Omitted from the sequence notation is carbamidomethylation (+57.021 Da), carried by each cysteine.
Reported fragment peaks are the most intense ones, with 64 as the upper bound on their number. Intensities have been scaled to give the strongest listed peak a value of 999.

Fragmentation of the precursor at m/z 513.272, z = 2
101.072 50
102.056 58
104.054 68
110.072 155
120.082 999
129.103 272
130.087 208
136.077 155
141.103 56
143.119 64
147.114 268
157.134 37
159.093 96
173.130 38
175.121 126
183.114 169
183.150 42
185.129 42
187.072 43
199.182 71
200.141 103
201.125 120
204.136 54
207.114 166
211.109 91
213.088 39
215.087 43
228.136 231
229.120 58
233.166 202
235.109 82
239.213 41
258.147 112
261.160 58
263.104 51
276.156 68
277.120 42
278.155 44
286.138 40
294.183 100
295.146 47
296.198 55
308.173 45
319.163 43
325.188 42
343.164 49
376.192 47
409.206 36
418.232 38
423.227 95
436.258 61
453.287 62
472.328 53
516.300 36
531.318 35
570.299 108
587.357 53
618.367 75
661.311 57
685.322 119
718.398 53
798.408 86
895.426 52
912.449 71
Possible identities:
#1 LNIDFFEK, 0.99
Modified residues: none
Formula: C49H72N10O14
Intensity explained: 56%
Backbone bonds with an ion: 7 of 7
Taxon: Candida albicans
Precursor neutral mass: 1024.529 Da
Order not fixed by the main ion series: none
Assignments: imm(F) (120.082) | y1-H2O (129.103) | y1 (147.114) | b2 (228.136) | y1-NH3 (130.087) | int ID-CO (201.125) | y5 (685.322) | y2-H2O (258.147) | y4 (570.299) | a2 (200.141) | y3 (423.227) | b2-NH3 (211.109) | y6 (798.408) | int DF-CO (235.109) | y7 (912.449) | y2 (276.156) | imm(E) (102.056) | int ID (229.120) | y7-NH3 (895.426) | int DF (263.104) | y5++ (343.164) | int FF (295.146) | int IDF (376.192) | int FE (277.120)
Likely interfering peptide: GLHLNSTVMDALIR (3+, m/z 513.95): y1 (175.121) | b3 (308.173) | y4 (472.328) | y5 (587.357) | y6 (718.398)

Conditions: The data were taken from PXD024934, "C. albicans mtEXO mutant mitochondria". In terms of species, the sample is from Candida albicans. Experimental condition: material: isolated mitochondria; extract: FASP trypsin digest. Digest: trypsin. These are HCD spectra acquired on LTQ Orbitrap Elite.